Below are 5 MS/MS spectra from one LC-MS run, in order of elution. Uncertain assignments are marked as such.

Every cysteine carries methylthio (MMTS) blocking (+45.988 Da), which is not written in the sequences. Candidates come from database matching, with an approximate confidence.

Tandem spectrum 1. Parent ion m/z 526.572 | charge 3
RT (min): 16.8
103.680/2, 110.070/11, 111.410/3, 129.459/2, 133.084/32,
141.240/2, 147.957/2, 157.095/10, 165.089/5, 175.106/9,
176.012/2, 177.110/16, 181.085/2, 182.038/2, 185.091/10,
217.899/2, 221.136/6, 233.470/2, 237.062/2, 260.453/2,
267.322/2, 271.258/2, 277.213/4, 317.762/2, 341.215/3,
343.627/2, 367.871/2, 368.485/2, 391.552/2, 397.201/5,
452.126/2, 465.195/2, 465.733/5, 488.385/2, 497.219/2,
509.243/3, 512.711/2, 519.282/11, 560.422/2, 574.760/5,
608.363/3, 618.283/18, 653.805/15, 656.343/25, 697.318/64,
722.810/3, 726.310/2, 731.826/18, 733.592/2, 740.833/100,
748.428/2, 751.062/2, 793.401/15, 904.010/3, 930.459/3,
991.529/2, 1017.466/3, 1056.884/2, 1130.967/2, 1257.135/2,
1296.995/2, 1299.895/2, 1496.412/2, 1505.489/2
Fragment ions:
519.282	y5+
656.343	y6+ +H
793.401	y7+ +H
397.201	y7++
930.459	y8+ +H
465.733	y8++
618.283	y11++ +SMS
653.805	y12++ +A
697.318	y13++ +S
740.833	y14++ +S
185.091	b2+ +PS
731.826	y14-H2O++
157.095	a2+
110.070	H immonium
Putative peptide: PSSASMSHHHSSGLR (confident)
Calculated mass: 1576.7165 Da
Order not fixed by the main ion series: S5-S7, S11-R15

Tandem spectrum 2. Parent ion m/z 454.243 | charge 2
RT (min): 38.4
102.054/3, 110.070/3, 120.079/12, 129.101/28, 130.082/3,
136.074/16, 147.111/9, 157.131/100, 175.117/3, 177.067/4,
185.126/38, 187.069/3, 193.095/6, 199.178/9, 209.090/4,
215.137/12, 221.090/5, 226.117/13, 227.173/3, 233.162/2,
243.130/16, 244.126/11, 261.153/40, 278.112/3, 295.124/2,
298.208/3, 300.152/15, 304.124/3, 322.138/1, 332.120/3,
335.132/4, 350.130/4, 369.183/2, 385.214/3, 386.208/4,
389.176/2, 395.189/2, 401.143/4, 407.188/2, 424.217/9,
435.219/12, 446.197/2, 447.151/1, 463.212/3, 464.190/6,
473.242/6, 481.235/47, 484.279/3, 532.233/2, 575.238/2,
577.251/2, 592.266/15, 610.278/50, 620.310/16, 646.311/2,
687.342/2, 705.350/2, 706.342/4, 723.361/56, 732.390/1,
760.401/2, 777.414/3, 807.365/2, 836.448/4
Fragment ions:
147.111	y1+ +K
261.153	y2+ +N
424.217	y3+ +Y
481.235	y4+ +G
610.278	y5+ +E
723.361	y6+ +L
836.448	y7+ +L
185.126	b2+ +AL
298.208	b3+ +L
484.279	b5+ +EG
129.101	y1-H2O+
244.126	y2-NH3+
407.188	y3-NH3+
592.266	y5-H2O+
705.350	y6-H2O+
706.342	y6-NH3+
157.131	a2+
187.069	internal EG
193.095	internal GY-CO
199.178	internal LL-CO
215.137	internal LE-CO
221.090	internal GY
227.173	internal LL
243.130	internal LE
278.112	internal YN
300.152	internal LEG
332.120	internal EGY-H2O
335.132	internal GYN
350.130	internal EGY
463.212	internal LEGY
102.054	E immonium
136.074	Y immonium
Putative peptide: ALLEGYNK (confident)
Calculated mass: 906.4811 Da
Order not fixed by the main ion series: none

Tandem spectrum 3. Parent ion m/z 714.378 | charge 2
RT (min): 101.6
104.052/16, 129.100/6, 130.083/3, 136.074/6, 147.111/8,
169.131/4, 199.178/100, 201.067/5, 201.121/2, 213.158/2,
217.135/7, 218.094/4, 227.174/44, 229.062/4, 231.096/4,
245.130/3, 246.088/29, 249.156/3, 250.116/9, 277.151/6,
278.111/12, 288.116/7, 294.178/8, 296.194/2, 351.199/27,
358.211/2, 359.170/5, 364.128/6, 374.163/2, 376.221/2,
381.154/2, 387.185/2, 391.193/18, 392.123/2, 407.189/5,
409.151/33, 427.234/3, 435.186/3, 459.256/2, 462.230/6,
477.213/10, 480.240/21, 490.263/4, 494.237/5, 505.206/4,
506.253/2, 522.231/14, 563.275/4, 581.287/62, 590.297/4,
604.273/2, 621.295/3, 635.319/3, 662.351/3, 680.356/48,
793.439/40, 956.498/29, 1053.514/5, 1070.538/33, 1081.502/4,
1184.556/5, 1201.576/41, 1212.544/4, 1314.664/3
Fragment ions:
147.111	y1+ +K
294.178	y2+ +F
351.199	y3+ +G
480.240	y4+ +E
581.287	y5+ +T
680.356	y6+ +V
793.439	y7+ +L
956.498	y8+ +Y
1070.538	y9+ +N
1201.576	y10+ +M
1314.664	y11+ +I
227.174	b2+ +LI
358.211	b3+ +M
635.319	b5+ +NY
129.100	y1-H2O+
130.083	y1-NH3+
277.151	y2-NH3+
462.230	y4-H2O+
563.275	y5-H2O+
662.351	y6-H2O+
1053.514	y9-NH3+
1184.556	y10-NH3+
199.178	a2+
201.121	internal VT
213.158	internal LV
217.135	internal IM-CO
218.094	internal MN-CO
231.096	internal TE
245.130	internal IM
246.088	internal MN
250.116	internal NY-CO
278.111	internal NY
288.116	internal TEG
359.170	internal IMN
376.221	internal YLV
387.185	internal VTEG
391.193	internal NYL
409.151	internal MNY
435.186	internal TEGF
490.263	internal NYLV
522.231	internal IMNY
104.052	M immonium
136.074	Y immonium
Putative peptide: LIMNYLVTEGFK (confident)
Calculated mass: 1426.7530 Da
Order not fixed by the main ion series: none

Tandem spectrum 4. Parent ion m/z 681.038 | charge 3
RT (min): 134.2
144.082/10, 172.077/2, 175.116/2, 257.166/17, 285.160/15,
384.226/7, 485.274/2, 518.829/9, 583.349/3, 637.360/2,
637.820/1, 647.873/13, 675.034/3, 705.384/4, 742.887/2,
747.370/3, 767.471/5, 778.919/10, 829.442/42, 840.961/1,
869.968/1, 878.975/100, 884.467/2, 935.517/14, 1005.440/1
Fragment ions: no ion series assigned
Putative peptide: no confident match

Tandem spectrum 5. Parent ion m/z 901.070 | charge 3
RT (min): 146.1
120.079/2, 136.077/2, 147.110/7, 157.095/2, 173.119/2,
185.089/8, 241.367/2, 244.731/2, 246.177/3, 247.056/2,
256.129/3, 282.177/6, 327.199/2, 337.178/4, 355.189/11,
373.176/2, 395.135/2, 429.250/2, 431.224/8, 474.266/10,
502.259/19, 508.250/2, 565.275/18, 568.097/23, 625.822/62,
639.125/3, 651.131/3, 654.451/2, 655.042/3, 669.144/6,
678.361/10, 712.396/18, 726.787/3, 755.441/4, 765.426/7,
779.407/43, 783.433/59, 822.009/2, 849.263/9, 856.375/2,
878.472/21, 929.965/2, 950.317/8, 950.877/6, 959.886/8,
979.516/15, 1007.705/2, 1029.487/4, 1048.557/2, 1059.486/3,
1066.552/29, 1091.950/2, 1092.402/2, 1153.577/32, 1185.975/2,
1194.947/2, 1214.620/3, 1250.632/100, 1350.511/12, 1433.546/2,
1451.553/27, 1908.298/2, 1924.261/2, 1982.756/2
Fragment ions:
147.110	y1+ +K
246.177	y2+ +V
508.250	y4+ +CL
565.275	y5+ +G
678.361	y6+ +L
779.407	y7+ +T
878.472	y8+ +V
979.516	y9+ +T
1066.552	y10+ +S
1153.577	y11+ +S
1250.632	y12+ +P
625.822	y12++
959.886	y18++
256.129	b3+ +APS
355.189	b4+ +V
502.259	b5+ +F
712.396	b7+ +PL
783.433	b8+ +A
1029.487	b10+ +PC
1350.511	b13+ +CGD
1451.553	b14+ +T
431.224	y8-NH3++
1048.557	y10-H2O+
950.877	y18-H2O++
1091.950	y21-NH3++
337.178	b4-H2O+
765.426	b8-H2O+
1433.546	b14-H2O+
327.199	a4+
474.266	a5+
157.095	internal PS-CO
185.089	internal PS
247.056	internal PC
282.177	internal PLA
568.097	internal PCCGD
669.144	internal PCCGDT
120.079	F immonium
Putative peptide: APSVFPLAPCCGDTPSSTVTLGCLVK (confident)
Calculated mass: 2700.2164 Da
Order not fixed by the main ion series: A1-S3, P6-L7, P9-C10, C11-D13, C23-L24

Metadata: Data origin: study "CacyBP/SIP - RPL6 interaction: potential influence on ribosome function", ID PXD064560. Sample organism: Mus musculus. The study asks whether CacyBP/SIP interacts with ribosomal proteins and affects ribosome function. FLAG-tagged CacyBP/SIP, or empty FLAG vector as control, was expressed in mouse neuroblastoma NB2a cells, immunoprecipitated with anti-FLAG resin, and co-purifying proteins were identified by mass spectrometry. NB2a cells transfected with 3xFLAG-CacyBP/SIP or empty vector; lysates immunoprecipitated on anti-FLAG M2 agarose, washed, and beads digested; nanoLC-MS/MS on Evosep One–Orbitrap Exploris 480 or nanoAcquity–Orbitrap Velos. The sample: strain: NB2a neuroblastoma cell line; material: cell lysate. The peptides result from digestion with trypsin.